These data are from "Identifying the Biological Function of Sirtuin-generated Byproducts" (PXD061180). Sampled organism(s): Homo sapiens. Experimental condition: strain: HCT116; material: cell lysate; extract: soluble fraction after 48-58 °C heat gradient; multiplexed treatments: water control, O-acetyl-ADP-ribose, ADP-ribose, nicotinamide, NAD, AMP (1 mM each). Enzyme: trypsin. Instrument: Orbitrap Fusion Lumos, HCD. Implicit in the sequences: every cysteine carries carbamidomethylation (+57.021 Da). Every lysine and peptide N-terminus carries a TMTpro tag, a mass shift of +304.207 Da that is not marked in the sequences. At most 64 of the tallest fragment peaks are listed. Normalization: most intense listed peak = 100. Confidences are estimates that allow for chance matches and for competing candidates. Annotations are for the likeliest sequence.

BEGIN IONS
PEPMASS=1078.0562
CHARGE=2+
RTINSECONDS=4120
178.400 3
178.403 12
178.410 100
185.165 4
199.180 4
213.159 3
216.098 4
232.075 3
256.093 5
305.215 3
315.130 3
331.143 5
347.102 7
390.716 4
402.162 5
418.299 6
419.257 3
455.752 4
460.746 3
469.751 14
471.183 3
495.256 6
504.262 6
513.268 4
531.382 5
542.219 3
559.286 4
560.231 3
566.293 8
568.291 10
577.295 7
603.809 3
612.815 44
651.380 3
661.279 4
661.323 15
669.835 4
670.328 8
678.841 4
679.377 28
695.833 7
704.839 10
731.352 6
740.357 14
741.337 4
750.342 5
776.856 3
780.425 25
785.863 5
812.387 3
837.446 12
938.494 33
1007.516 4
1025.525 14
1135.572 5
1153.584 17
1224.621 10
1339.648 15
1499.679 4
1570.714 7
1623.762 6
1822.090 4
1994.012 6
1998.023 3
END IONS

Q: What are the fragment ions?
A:
- 305.215: intact tag
- 315.130: internal QAD
- 331.143: internal CAV
- 347.102: internal ADC
- 402.162: internal SQAD
- 419.257: b1
- 566.293: b2
- 651.380: a3
- 679.377: b3
- 780.425: b4
- 837.446: b5
- 938.494: b6
- 1007.516: b7-H2O
- 1025.525: b7
- 1135.572: b8-H2O
- 1153.584: b8
- 1224.621: b9
- 1339.648: b10
- 1499.679: b11
- 1570.714: b12

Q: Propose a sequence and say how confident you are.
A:
  NM[Oxidation]ITGTSQADCAVLIVAA - 99%

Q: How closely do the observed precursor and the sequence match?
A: The theoretical m/z is 1078.0565, which gives an error of -0.3 ppm.

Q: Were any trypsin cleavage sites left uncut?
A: The peptide contains none.

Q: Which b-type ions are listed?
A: b1, b2, b3, b4, b5, b6, b7, b8, b9, b10, b11 and b12.

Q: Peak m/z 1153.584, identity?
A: m/z 1153.584: b8, the first 8 residues (NMITGTSQ), charge 1+.